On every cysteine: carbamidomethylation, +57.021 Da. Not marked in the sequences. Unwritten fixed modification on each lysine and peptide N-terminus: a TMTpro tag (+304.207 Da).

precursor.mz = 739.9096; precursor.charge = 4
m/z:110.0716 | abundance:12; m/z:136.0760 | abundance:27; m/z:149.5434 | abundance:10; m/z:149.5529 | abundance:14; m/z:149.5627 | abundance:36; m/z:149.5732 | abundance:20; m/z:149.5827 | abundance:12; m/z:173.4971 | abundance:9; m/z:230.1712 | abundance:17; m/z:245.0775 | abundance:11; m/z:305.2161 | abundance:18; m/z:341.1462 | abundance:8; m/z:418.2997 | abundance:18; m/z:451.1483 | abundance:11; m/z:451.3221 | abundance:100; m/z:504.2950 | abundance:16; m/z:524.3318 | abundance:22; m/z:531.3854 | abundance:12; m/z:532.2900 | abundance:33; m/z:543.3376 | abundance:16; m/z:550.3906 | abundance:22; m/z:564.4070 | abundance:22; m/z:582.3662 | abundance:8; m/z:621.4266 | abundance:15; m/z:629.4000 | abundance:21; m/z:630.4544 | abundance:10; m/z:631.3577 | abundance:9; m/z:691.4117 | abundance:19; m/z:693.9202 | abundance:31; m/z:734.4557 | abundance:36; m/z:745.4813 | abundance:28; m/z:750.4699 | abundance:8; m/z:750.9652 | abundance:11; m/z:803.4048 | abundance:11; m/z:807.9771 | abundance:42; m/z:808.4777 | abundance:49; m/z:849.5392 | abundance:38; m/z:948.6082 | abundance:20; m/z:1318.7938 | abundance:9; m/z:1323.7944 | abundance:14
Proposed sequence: KFYPLEIDYGQDEEAVK
Match probability: 0.99
Mods: only the fixed ones | Chemical formula: C118[13C]21H213N23[15N]6O40 | Explained intensity: 42% | Backbone bonds with an ion: 8 of 16 | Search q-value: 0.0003 | Protein match: Poly [ADP-ribose] polymerase 1 (Parp1, P11103)
What each peak is: 451.3221 (y_1) | 550.3906 (y_2) | 621.4266 (y_3) | 750.4699 (y_4) | 524.3318 (b_3++) | 629.4000 (b_5++) | 693.9202 (b_6++) | 807.9771 (b_8++) | 136.0760 (Imm-Y) | 305.2161 (whole tag) | 808.4777 (b_8++ iso1)

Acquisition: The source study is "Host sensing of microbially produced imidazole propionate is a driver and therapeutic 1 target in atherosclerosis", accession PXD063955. This one is from Mus musculus. enzyme=trypsin. Data were collected with HCD fragmentation on Orbitrap Fusion.